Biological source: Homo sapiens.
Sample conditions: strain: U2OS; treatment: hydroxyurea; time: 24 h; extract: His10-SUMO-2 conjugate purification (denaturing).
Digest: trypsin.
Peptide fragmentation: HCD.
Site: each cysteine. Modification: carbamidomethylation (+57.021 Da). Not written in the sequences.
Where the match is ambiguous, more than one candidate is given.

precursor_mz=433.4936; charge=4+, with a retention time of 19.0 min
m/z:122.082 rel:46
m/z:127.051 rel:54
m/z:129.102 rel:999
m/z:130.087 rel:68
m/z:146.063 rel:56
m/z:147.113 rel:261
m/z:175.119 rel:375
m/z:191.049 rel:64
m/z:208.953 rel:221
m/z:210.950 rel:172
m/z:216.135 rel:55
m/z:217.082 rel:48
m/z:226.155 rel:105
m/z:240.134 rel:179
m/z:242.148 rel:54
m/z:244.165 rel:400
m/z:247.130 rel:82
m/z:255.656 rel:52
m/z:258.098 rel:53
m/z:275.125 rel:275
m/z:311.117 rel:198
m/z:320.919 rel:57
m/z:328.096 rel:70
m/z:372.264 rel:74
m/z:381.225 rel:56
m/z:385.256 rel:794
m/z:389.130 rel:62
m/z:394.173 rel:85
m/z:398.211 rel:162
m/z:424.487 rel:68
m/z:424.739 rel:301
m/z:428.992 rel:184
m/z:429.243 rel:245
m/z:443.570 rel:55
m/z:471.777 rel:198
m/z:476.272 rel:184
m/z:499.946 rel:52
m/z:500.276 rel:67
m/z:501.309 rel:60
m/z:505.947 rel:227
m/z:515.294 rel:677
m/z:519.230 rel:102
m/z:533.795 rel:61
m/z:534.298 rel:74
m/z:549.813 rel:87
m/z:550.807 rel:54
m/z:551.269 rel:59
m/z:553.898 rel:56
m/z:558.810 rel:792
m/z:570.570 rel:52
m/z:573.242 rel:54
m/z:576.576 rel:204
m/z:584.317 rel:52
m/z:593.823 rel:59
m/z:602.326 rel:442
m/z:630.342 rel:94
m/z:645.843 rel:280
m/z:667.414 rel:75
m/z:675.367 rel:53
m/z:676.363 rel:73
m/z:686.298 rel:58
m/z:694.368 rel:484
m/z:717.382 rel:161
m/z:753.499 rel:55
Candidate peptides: {"SKKPSSSSLRNSSPIR": 0.99}
Modified residues: none
Theoretical neutral mass: 1729.9435 Da
Precursor mass error: +1.0 ppm
Share of listed intensity explained: 46%
From protein: PR domain zinc finger protein 2 (PRDM2, Q13029)
Taxon: Homo sapiens
Marked peaks:
ion	m/z
y1	175.119
b2	216.135
int(KP)	226.155
b5-18^2+	255.656
y3	385.256
parent-18^4+	428.992
parent-18^4+ isotope	429.243
y8^2+	471.777
y14^3+	505.947
y9^2+	515.294
y10^2+	558.810
y11^2+	602.326
b12^2+	630.342
y12^2+	645.843
y13^2+	694.368